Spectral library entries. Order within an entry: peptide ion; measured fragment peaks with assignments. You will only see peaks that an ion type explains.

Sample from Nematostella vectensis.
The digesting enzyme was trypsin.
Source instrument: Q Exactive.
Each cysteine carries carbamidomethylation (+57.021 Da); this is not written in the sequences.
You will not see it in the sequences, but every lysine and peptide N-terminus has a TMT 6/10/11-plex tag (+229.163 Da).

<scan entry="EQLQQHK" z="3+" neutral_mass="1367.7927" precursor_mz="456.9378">
<moz>101.071 102.055 110.071 214.154 230.169 242.149 257.124 331.216 359.211 359.245 376.274 450.930 459.275 469.260 470.242 487.269 495.322 513.333 572.358 583.327 600.353 623.380 624.363 641.391 700.416 728.411 752.421 769.448 828.475 839.441 856.468 882.532</moz>
<int>54 3 63 1 49 3 1 4 22 2 79 1 14 2 1 100 5 89 17 3 48 15 17 10 7 29 10 3 4 3 11 2</int>
<ann>"Q immonium" "E immonium" "H immonium" "int QL-CO" "tag ion" "int QL" "int QQ" "a1" "b1" "y1-NH3" "y1" "parent-H2O³⁺" "a2" "b2-H2O" "b2-NH3" "b2" "y2-H2O" "y2" "a3" "b3-NH3" "b3" "y3-H2O" "y3-NH3" "y3" "a4" "b4" "y4-NH3" "y4" "a5" "b5-NH3" "b5" "y5"</ann>
</scan>
Assignment confidence: secure, 99%